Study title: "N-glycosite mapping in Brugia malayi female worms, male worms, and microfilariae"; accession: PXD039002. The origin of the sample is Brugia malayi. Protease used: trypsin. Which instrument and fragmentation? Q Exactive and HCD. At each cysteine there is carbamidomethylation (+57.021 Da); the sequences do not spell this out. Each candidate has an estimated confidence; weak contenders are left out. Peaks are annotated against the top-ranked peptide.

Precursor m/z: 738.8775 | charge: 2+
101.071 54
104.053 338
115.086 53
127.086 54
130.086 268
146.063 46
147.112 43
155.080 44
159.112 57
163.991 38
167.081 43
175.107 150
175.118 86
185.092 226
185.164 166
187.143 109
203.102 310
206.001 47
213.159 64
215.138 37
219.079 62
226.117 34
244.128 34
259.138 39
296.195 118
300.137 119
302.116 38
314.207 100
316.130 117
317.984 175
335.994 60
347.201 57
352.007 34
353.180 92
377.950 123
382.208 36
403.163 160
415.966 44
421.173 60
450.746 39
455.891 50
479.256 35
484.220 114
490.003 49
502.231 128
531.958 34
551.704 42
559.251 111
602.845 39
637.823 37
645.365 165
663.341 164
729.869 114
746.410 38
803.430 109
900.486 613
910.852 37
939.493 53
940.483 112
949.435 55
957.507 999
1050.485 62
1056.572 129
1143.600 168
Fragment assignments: y1 +R 175.118, y3 +AT 347.201, y6 +GLQ 645.365, y7 +T 746.410, y8 +G 803.430, y9 +P 900.486, y9++ 450.746, y10 +G 957.507, y10++ 479.256, y11 +V 1056.572, y12 +S 1143.600, y13++ +M 637.823, b2 +TT 203.102, b4 +MS 421.173, y2-NH3 259.138, y10-H2O 939.493, y10-NH3 940.483, b2-H2O 185.092, b3-H2O 316.130, b4-H2O 403.163, b5-H2O 502.231, b6-H2O 559.251, a2 175.107, p-H2O++ 729.869, internal-GP-CO 127.086, internal-GP 155.080, internal-MS 219.079, internal-SVG-H2O 226.117, internal-SVG 244.128, imm(Q) 101.071, imm(M) 104.053
Match: TTMSVGPGTGLQATR [almost certain]
Elemental formula: C60H105N19O22S
Share of listed intensity explained: 65%
Stretches of unproven order: G10-Q12, A13-T14